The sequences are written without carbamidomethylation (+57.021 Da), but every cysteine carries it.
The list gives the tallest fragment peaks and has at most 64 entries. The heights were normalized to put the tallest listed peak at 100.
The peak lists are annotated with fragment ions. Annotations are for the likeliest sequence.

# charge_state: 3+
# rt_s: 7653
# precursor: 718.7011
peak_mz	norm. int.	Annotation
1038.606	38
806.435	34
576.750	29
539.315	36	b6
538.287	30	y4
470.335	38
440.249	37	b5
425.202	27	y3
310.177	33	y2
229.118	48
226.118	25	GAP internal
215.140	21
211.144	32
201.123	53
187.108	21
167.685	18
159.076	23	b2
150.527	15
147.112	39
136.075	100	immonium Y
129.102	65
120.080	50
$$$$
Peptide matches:
1. TGAPLVYELTDDLEVIDKY [probable, 90%]
Modified residues: none
Calculated monoisotopic mass: 2153.0780 Da
Error: +1.6 ppm
Cleavages seen: 6 of 18
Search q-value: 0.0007
Organism: Staphylococcus aureus
Measured neutral mass: 2153.081 Da
Peptide ends: one end was not made by the enzyme

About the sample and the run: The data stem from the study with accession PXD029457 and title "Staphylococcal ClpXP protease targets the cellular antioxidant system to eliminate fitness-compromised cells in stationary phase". The sample was sourced from Staphylococcus aureus. The proteins had been digested by trypsin. Tandem mass spectra were obtained on Orbitrap Fusion Lumos.